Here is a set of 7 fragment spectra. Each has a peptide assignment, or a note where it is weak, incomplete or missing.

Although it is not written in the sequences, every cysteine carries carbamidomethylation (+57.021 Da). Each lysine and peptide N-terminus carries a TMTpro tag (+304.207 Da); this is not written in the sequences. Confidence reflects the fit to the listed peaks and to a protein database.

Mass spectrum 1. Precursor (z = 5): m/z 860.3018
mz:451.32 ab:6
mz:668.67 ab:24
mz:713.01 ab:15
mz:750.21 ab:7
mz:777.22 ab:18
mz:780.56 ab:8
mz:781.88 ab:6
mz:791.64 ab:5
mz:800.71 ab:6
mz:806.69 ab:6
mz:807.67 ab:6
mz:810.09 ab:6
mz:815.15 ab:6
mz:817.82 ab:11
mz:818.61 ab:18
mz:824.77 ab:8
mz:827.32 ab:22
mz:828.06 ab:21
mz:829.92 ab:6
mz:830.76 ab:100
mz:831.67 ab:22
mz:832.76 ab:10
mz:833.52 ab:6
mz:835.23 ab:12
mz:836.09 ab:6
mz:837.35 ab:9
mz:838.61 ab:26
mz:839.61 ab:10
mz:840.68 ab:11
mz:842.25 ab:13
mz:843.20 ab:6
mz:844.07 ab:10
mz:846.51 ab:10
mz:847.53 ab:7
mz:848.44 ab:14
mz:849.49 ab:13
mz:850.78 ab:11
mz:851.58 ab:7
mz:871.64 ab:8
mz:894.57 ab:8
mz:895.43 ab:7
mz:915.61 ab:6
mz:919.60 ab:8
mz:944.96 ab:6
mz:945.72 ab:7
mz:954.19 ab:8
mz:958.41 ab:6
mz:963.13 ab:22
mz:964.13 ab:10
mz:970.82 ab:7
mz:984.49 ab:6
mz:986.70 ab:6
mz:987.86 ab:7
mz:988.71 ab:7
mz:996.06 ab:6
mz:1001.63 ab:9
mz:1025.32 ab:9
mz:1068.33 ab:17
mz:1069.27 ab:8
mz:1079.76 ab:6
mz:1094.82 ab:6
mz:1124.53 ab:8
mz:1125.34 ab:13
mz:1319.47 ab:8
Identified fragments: y1 +K at 451.32, y6++ at 668.67, y10++ at 830.76, y11++ +Q at 894.57, y13++ +CT at 1025.32, b8++ at 713.01, b9++ +Q at 777.22, b12++ +TPS at 919.60, b13++ +S at 963.13, b15++ +PI at 1068.33, b19++ at 1319.47
Sequence: KDGSTLTLQTPSSPILCTQPAGVPEILKK selected as M+1 (prob. 75%) / KDGSTLTLQTPSSPILCTQ[+0.9840]PAGVPEILKK (prob. 5%)
Taxon: Homo sapiens
Neutral mass: 4296.473 Da (M+1 peak)

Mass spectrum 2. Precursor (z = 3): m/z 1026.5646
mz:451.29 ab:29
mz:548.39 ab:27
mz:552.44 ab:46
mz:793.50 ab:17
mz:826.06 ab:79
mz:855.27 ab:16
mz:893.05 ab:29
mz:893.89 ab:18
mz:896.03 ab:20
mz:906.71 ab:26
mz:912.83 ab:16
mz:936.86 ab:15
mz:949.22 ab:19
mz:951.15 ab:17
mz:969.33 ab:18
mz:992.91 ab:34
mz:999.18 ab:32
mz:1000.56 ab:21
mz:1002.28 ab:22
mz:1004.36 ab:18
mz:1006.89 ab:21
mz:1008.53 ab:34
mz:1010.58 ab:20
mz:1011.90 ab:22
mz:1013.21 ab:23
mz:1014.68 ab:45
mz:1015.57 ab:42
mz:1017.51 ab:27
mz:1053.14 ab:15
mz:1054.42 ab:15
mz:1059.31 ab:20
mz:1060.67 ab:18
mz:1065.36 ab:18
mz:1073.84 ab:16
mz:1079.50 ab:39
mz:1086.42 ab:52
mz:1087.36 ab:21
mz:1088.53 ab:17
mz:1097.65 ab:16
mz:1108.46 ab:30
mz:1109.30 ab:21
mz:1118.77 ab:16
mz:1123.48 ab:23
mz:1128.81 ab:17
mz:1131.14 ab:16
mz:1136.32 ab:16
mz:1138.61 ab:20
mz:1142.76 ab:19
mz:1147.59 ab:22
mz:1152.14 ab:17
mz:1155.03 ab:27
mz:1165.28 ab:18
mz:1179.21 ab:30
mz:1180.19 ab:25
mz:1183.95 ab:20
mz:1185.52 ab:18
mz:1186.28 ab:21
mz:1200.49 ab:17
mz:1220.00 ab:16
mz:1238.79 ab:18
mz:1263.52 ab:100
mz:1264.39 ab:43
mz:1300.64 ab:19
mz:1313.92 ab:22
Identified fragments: y1 +K at 451.29, y2 +T at 552.44, y4 +QI at 793.50, y5 +L at 906.71, b12++ at 893.05, b13++ +S at 936.86, b15++ +WI at 1086.42, b16++ +L at 1142.76, b18++ +QI at 1263.52, b19++ +T at 1313.92
Sequence: IEAYMDTLQTQWSWILQITK selected as M+1 (prob. 55%) / IEAYMDTLQTQ[+0.9840]WSWILQITK (prob. 10%) / IEAYMDTLQ[+0.9840]TQWSWILQITK (prob. 10%)
Neutral mass: 3076.672 Da (M+1 peak)

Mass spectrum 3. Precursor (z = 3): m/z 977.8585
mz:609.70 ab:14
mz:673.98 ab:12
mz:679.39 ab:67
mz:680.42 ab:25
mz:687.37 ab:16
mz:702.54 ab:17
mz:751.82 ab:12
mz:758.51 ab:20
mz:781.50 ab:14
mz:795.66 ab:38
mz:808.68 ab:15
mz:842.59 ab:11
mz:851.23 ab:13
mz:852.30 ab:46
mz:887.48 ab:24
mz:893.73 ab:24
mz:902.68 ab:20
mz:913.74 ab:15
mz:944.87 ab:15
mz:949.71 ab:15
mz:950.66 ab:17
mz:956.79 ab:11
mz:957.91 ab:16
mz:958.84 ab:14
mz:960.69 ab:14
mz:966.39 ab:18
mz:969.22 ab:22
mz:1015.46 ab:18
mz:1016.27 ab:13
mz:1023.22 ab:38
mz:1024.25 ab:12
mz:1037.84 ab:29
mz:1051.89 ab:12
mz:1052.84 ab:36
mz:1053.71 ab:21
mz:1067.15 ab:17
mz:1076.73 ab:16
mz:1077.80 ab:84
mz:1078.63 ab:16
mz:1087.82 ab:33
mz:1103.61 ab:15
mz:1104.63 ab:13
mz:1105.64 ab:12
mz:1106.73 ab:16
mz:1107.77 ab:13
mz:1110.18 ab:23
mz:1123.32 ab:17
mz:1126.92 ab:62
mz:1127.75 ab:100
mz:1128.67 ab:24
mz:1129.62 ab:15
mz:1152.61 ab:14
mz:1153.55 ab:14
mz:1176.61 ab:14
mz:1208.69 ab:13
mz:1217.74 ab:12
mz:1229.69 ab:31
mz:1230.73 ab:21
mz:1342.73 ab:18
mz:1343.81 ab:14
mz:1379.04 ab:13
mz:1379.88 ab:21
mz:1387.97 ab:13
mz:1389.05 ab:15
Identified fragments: y6 at 687.37, y7 +A at 758.51, y8 +E at 887.48, y9 +Q at 1015.46, y10 +L at 1128.67, y11 +T at 1229.69, y12 +I at 1342.73, b7 at 1103.61, b9++ +N[+0.9840]Q at 673.98, b10++ +G at 702.54, b11++ +W at 795.66, b12++ +I at 852.30, b13++ +T at 902.68, b15++ +LQ at 1023.22, b16++ +E at 1087.82, b17++ +A at 1123.32, y9 13C at 1016.27, y10 13C at 1129.62, y11 13C at 1230.73, y12 13C at 1343.81
Sequence: RVEESVVN[+0.9840]QGWITLQEAGINLDR (prob. 65%) / RVEESVVNQ[+0.9840]GWITLQEAGINLDR (prob. 25%)
Taxon: Escherichia coli
Neutral mass: 2930.554 Da

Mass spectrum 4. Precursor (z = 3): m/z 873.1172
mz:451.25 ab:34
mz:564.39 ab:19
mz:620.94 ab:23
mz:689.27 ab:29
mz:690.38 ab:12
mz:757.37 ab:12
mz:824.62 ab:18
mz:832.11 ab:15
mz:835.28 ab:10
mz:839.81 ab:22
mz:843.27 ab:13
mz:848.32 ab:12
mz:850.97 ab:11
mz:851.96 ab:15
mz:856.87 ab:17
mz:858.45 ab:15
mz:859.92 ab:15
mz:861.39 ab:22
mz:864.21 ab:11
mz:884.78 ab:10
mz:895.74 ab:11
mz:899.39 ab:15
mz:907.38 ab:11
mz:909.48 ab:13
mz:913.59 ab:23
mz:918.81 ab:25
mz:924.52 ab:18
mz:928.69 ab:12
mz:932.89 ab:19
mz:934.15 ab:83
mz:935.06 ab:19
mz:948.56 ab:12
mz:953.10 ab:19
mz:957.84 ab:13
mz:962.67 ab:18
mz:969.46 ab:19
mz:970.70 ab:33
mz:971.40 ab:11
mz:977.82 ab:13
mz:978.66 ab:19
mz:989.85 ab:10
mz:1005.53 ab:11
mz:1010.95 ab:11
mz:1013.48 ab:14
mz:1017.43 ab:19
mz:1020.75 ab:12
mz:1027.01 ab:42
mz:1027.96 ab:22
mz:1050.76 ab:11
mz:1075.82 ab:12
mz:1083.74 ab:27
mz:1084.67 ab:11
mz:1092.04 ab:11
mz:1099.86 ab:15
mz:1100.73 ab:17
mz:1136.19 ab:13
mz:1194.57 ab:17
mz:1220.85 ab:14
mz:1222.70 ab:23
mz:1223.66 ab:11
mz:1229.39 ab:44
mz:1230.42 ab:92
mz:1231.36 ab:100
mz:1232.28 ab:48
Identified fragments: y1 +K at 451.25, y2 +L at 564.39, y10++ at 824.62, b5 at 969.46, b7++ +RD at 620.94, b10++ +QMY at 832.11, b11++ +Y at 913.59, b12++ +N at 970.70, b14++ +LL at 1083.74
Sequence: LFECDRDQMYYNLLK selected as M+1 (prob. 70%) / LFECDRDQMYYN[+0.9840]LLK (prob. 20%)
Taxon: Homo sapiens
Neutral mass: 2616.330 Da (M+1 peak)

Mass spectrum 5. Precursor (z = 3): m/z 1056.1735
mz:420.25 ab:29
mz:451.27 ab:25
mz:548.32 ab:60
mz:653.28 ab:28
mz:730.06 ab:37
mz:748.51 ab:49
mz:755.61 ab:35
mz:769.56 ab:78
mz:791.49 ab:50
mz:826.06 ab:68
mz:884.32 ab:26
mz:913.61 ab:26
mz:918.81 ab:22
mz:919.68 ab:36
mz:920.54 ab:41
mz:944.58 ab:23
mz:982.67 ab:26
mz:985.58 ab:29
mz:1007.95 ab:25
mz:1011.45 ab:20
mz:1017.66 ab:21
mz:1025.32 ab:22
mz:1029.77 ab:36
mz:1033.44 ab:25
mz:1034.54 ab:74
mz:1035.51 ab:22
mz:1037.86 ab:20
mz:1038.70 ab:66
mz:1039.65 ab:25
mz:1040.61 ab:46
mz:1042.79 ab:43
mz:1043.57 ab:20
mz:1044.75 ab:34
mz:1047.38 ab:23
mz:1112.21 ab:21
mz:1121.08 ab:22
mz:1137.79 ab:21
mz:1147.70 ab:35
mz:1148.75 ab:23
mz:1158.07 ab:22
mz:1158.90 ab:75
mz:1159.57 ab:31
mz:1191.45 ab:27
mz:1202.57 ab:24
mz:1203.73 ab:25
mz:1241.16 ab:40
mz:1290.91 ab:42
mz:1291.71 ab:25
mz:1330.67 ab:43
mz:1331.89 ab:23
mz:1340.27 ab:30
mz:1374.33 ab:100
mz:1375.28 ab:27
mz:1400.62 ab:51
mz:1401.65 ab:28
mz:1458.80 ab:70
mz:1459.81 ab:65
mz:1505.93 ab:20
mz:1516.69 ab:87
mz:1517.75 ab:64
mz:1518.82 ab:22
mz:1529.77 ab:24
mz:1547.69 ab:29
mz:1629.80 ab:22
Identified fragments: y8 at 944.58, y10 +EE at 1202.57, y11 +Q at 1330.67, y12 +W at 1516.69, y13 +I at 1629.80, y14++ +H at 884.32, y15++ +A at 919.68, y17++ +LE at 1040.61, y24++ at 1374.33, b1 +N[+0.9840] at 420.25, b6 at 913.61, b11 at 1400.62, b12++ +H at 769.56, b13++ +I at 826.06, b14++ +W at 918.81, b16++ +QE at 1047.38, b17++ +E at 1112.21, b19++ +EE at 1241.16, b20++ +V at 1290.91, b21++ +V at 1340.27, b16-H2O++ at 1038.70, b11 13C at 1401.65, y12 13C at 1517.75
Sequence: N[+0.9840]GSYGESSLEAHIWQEEEEVVQANR (prob. 98%)
Formula: C129[13C]7H205N35[15N]2O50
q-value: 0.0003
Taxon: Homo sapiens
Neutral mass: 3165.499 Da

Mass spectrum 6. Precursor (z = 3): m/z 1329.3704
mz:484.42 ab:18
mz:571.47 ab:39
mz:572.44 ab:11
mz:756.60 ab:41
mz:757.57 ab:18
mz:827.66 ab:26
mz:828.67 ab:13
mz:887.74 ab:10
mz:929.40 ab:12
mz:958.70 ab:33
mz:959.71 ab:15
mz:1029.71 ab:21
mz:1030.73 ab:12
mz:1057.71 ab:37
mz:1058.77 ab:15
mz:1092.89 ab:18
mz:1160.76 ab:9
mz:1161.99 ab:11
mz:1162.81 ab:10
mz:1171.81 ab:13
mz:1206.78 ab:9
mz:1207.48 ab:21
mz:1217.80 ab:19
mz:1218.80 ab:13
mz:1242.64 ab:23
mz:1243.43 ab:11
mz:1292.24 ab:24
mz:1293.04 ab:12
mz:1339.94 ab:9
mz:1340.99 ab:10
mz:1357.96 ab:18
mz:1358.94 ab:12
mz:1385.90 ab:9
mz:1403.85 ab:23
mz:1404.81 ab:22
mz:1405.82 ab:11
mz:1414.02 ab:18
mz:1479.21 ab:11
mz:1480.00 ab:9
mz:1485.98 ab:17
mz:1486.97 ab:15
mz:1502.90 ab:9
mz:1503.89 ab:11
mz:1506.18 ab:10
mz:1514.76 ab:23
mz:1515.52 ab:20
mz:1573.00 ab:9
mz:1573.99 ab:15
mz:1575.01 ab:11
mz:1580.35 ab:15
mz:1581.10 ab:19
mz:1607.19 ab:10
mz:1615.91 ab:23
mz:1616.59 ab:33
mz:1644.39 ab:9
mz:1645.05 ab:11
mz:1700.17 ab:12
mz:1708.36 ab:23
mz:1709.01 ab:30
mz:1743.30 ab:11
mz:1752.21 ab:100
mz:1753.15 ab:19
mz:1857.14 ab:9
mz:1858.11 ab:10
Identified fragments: y4 at 484.42, y5 +S at 571.47, y7 +GQ at 756.60, y8 +A at 827.66, y10 +AM at 1029.71, y11 +M at 1160.76, y12 +G at 1217.80, y14 +DA at 1403.85, y15 +V at 1502.90, y16 +A at 1573.99, y17 +A at 1645.05, b6 at 887.74, b11 at 1357.96, b12 +Q at 1485.98, b13 +S at 1573.00, b20++ at 1092.89, b23++ +SAA at 1207.48, b25++ +AV at 1292.24, b28++ +DAG at 1414.02, b31++ +MAM at 1580.35, b32++ +A at 1615.91, b33++ +G at 1644.39, b35++ +QS at 1752.21, b11-H2O at 1339.94, b32-H2O++ at 1607.19, y9 or b7 at 958.70, b9 or b22++ at 1171.81, b26-H2O++ or b11-NH3 at 1340.99, b30-H2O++ or y32-H2O++ at 1506.18, y32++ or b30++ at 1514.76, y5 13C at 572.44, y7 13C at 757.57, y8 13C at 828.67, y10 13C at 1030.73, y12 13C at 1218.80, b11 13C at 1358.94, y14 13C at 1404.81, b12 13C at 1486.97, y16 13C at 1575.01
Sequence: AQAALQAVNSVQSGN[+0.9840]LALAASAAAVDAGMAMAGQSPVLR (prob. 35%) / AQAALQAVN[+0.9840]SVQSGNLALAASAAAVDAGMAMAGQSPVLR (prob. 25%) / AQAALQAVNSVQ[+0.9840]SGNLALAASAAAVDAGMAMAGQSPVLR (prob. 20%) / AQAALQ[+0.9840]AVNSVQSGNLALAASAAAVDAGMAMAGQSPVLR (prob. 5%)
Taxon: Homo sapiens
Neutral mass: 3985.089 Da

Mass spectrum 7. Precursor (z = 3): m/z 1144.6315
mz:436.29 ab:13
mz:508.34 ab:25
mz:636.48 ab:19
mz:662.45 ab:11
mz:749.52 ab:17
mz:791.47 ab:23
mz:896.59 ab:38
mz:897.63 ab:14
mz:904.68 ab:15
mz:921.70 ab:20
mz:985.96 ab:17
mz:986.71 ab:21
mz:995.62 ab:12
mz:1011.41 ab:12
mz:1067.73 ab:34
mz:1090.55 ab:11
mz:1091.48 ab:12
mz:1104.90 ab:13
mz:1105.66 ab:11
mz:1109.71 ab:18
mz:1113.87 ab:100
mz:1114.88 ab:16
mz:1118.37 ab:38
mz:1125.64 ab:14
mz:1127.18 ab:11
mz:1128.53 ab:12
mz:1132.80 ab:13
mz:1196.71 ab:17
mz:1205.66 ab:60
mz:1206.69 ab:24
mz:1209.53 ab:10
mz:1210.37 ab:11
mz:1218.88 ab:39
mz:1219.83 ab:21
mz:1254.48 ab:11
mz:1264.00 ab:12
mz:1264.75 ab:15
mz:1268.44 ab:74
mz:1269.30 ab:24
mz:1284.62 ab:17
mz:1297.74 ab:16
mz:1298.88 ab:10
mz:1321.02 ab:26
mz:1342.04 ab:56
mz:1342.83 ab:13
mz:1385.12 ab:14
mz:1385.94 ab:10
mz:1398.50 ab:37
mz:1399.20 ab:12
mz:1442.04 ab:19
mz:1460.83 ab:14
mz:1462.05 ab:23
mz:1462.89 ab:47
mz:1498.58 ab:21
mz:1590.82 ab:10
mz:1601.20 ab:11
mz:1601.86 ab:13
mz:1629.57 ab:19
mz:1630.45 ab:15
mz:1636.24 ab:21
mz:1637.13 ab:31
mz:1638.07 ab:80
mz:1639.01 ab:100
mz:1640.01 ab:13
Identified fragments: y2 +GK at 508.34, y3 +Q at 636.48, y4 +L at 749.52, y5 +F at 896.59, y6 +V at 995.62, y7 +N at 1109.71, y8 +S at 1196.71, y9 +T at 1297.74, y10 +Y at 1460.83, y14++ at 1113.87, y18++ at 1321.02, y19++ +E at 1385.12, y20++ +L at 1442.04, y21++ +I at 1498.58, b1 +M at 436.29, b3 +IL at 662.45, b4 +E at 791.47, b5 +L at 904.68, b7 +GE at 1090.55, b8 +D at 1205.66, b11++ +GFK at 921.70, b12++ +E at 985.96, b13++ +Y at 1067.73, b14++ +T at 1118.37, b16++ +SN at 1218.88, b17++ +V at 1268.44, b18++ +F at 1342.04, b19++ +L at 1398.50, y5 13C at 897.63, b8 13C at 1206.69, y9 13C at 1298.88
Sequence: MILELGEDGFKEYTSNVFLQGK selected as M+1 (prob. 98%)
Formula: C138[13C]21H251N29[15N]6O45S
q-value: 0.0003
Taxon: Homo sapiens
Neutral mass: 3430.873 Da (M+1 peak)

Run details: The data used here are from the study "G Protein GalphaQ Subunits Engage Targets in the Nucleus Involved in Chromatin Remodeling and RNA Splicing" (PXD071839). Species of origin: Homo sapiens. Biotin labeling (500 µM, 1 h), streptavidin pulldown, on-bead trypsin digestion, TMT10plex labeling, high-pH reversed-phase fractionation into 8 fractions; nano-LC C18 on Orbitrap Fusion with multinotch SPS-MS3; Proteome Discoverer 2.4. Sample details: strain: HEK293A; material: cells; extract: streptavidin pulldown of biotinylated proteins; multiplexed conditions: Galphaq(Q209L)-TurboID, Galphaq(wild type)-TurboID, TurboID-CaaX control. Proteins were proteolysed with trypsin. The instrument was Orbitrap Fusion, and the fragmentation method was CID. Fragment masses are of low resolution, good to about 0.5 m/z.